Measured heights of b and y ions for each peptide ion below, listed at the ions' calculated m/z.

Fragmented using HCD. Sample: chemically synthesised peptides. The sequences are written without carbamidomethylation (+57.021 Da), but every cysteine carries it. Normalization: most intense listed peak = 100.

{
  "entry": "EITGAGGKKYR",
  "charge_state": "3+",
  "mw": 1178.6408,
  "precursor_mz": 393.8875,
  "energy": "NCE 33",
  "m_z": [175.119, 297.690, 326.200, 338.182, 354.711, 390.230, 418.741, 466.277, 469.264, 594.372, 651.394, 708.415, 779.452, 836.474],
  "height": [17, 4, 9, 18, 52, 48, 100, 35, 70, 9, 15, 40, 15, 10],
  "ann": ["y1", "y4 2+", "y5 2+", "y2", "y6 2+", "y7 2+", "y8 2+", "y3", "y9 2+", "y4", "y5", "y6", "y7", "y8"]
}

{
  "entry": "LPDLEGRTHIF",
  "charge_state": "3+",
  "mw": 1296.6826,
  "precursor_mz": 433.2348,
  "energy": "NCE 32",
  "m_z": [166.086, 211.144, 279.170, 326.171, 365.703, 416.229, 430.225, 486.767, 510.267, 517.277, 544.280, 592.807, 673.378, 730.399, 859.442, 972.526, 1019.527, 1087.553],
  "height": [100, 58, 50, 44, 16, 7, 10, 39, 61, 6, 76, 96, 5, 80, 89, 74, 5, 88],
  "ann": ["y1", "b2", "y2", "b3", "y6 2+", "y3", "y7 2+", "y8 2+", "b9 2+", "y4", "y9 2+", "y10 2+", "y5", "y6", "y7", "y8", "b9", "y9"]
}

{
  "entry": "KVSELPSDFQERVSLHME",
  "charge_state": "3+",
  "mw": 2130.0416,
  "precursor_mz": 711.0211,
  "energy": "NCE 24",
  "m_z": [148.060, 228.171, 279.101, 416.160, 444.245, 557.329, 566.288, 638.311, 787.867, 844.409, 856.441, 858.452, 908.930, 926.981, 952.446, 992.501, 1001.981],
  "height": [81, 24, 31, 16, 7, 20, 5, 37, 100, 29, 21, 43, 8, 59, 89, 19, 38],
  "ann": ["y1", "b2", "y2", "y3", "b4", "b5", "b10 2+", "y10 2+", "y13 2+", "y14 2+", "b8", "b15 2+", "y15 2+", "b16 2+", "y16 2+", "b17 2+", "y17 2+"]
}

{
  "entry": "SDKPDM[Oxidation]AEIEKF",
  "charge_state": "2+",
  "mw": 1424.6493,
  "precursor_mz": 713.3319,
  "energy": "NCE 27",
  "m_z": [166.086, 203.066, 294.181, 331.161, 423.224, 428.214, 445.682, 502.224, 536.308, 543.241, 548.255, 566.745, 612.302, 630.792, 665.350, 669.816, 690.276, 736.388, 761.313, 883.423, 890.356, 998.450, 1003.440, 1095.503, 1132.483, 1223.598, 1260.578],
  "height": [5, 4, 46, 13, 15, 3, 5, 2, 10, 14, 10, 2, 52, 12, 5, 5, 4, 5, 6, 12, 26, 6, 32, 100, 62, 2, 3],
  "ann": ["y1", "b2", "y2", "b3", "y3", "b4", "b8 2+", "b9 2+", "y4", "b5", "y9 2+", "b10 2+", "y10 2+", "b11 2+", "y5", "y11 2+", "b6", "y6", "b7", "y7", "b8", "y8", "b9", "y9", "b10", "y10", "b11"]
}

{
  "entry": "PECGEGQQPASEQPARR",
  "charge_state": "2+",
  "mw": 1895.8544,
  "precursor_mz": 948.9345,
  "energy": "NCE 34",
  "m_z": [175.119, 227.103, 387.133, 573.197, 627.369, 662.839, 758.277, 835.887, 886.336, 1011.533, 1722.750],
  "height": [86, 42, 28, 30, 26, 100, 26, 65, 33, 36, 28],
  "ann": ["y1", "b2", "b3", "b5", "y5", "y12 2+", "b7", "y15 2+", "b8", "y9", "b16"]
}